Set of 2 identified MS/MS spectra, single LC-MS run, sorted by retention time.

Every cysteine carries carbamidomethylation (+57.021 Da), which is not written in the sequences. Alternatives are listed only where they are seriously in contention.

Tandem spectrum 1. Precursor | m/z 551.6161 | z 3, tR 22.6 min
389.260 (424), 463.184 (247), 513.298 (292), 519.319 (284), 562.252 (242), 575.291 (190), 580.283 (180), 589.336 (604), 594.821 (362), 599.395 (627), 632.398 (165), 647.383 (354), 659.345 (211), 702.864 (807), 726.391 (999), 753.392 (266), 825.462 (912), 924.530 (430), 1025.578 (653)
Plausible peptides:
  TFSEYTVVHSGQVAK - almost certain
Chemical formula: C74H113N19O24 | Explained intensity: 64% | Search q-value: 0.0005
Identified fragments: y(6) at 589.336, y(7) at 726.391, y(8) at 825.462, y(9) at 924.530, y(10) at 1025.578, y(10)++ at 513.298, y(11)++ at 594.821, y(12)++ at 659.345, y(13)++ at 702.864

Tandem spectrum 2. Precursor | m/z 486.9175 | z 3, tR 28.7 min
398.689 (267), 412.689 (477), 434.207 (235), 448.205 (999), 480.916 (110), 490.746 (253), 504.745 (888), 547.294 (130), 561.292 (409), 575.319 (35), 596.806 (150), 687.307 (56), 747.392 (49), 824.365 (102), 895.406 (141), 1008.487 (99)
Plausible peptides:
  DGQTREHALLAFT - almost certain
Chemical formula: C63H99N19O21 | Explained intensity: 78% | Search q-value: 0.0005
Identified fragments: b(6) at 687.307, b(7) at 824.365, b(7)++ at 412.689, b(8) at 895.406, b(8)++ at 448.205, b(9) at 1008.487, b(9)++ at 504.745, b(10)++ at 561.292, b(11)++ at 596.806, parent-H2O+++ at 480.916

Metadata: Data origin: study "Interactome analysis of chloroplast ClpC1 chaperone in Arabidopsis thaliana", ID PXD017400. Derived from Arabidopsis thaliana. Sample conditions: material: rosette leaf, StrepTactin affinity eluate. Cleaved with trypsin. Acquired on Q Exactive.